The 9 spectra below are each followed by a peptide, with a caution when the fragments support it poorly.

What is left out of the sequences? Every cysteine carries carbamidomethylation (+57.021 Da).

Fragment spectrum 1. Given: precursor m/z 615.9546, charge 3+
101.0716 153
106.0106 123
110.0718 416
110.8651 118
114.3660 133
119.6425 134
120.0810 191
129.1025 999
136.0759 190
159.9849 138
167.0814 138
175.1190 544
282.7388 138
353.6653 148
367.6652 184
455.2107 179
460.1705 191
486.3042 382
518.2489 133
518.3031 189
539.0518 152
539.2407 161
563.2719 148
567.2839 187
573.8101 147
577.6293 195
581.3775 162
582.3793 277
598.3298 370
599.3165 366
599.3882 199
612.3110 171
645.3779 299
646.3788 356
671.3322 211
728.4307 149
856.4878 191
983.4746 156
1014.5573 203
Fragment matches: -
Peptide: unknown

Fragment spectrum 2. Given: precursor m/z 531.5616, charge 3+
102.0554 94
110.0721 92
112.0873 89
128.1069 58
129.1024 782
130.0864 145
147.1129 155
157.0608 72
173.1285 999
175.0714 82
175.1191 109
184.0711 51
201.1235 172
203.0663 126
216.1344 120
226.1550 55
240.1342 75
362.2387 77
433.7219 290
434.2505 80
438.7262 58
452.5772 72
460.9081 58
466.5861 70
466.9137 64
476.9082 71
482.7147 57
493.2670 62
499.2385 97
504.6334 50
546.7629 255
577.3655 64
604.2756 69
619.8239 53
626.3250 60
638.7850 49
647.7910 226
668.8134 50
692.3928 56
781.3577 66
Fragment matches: 147.11 [y1 +K], 362.24 [y3 +SK], 577.37 [y5 +SK], 692.39 [y6 +D], 201.12 [b2 +SL], 129.10 [y1-H2O], 130.09 [y1-NH3], 438.73 [y8-H3PO4^2], 546.76 [y10-H3PO4^2], 604.28 [y11-H3PO4^2], 647.79 [y12-H3PO4^2], 173.13 [a2], 175.07 [internal-SD-CO], 203.07 [internal-SD], 216.13 [internal-SK], 102.06 [immonium E]
Peptide: SLSDSES[+79.9663]DDSKSKK - 80%; else SLSDS[+79.9663]ESDDSKSKK - 20%
Same sequence; the site is what is uncertain.
Protein's organism: Homo sapiens

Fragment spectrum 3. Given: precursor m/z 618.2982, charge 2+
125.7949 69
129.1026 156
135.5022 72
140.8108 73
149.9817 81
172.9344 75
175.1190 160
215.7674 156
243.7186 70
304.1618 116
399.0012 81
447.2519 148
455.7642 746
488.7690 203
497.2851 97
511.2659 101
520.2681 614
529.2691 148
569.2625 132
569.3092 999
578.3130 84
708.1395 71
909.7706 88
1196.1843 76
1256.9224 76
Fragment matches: -
Peptide: no confident match

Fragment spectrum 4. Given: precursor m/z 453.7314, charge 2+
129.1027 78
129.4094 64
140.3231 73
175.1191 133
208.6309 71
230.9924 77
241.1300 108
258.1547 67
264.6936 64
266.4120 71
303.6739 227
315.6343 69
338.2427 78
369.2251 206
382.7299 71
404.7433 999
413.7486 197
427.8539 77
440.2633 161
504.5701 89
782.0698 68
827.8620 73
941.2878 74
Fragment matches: -
Peptide: no peptide assigned

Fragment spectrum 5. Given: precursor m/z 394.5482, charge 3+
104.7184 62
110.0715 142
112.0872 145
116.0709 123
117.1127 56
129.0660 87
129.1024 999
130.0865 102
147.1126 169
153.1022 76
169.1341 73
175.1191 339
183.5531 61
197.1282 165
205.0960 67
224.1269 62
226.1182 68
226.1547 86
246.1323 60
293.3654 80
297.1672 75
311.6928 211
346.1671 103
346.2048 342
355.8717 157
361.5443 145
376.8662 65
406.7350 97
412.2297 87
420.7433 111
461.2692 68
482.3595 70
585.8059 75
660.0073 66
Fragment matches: -
Peptide: unidentified

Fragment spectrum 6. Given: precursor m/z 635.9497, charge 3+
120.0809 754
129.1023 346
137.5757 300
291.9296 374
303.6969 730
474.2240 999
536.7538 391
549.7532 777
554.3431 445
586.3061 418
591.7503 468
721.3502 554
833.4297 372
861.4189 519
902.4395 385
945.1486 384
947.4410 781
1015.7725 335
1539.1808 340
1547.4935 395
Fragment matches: -
Peptide: unidentified

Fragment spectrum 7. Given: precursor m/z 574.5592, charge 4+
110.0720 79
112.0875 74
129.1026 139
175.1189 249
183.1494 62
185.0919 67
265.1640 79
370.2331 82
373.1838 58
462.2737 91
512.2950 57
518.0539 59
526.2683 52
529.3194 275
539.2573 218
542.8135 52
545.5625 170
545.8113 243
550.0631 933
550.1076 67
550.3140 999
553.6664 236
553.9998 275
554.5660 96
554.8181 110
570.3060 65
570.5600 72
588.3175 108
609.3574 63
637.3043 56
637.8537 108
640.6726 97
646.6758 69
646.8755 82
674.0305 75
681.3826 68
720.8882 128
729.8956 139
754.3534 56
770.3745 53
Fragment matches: -
Peptide: not identified

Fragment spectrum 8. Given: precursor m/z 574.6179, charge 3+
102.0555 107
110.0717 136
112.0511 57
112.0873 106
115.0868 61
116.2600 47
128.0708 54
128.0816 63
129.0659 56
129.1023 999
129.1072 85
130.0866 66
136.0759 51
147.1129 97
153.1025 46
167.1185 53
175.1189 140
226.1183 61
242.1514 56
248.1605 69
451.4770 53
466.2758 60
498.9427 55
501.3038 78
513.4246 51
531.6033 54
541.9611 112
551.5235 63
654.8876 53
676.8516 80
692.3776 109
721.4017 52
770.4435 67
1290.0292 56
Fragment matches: -
Peptide: none found

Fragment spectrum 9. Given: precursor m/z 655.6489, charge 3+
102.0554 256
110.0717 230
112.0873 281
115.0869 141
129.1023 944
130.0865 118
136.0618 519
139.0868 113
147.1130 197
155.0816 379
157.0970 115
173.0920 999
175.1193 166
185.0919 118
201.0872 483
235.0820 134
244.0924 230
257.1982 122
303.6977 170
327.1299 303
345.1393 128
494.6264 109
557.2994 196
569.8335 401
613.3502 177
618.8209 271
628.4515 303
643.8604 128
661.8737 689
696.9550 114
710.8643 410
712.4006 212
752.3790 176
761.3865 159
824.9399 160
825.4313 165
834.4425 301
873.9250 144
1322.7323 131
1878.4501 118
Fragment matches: -
Peptide: unassigned

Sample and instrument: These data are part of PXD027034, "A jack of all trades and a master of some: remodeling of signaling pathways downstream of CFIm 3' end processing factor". Species: Homo sapiens. Which instrument? Q Exactive HF.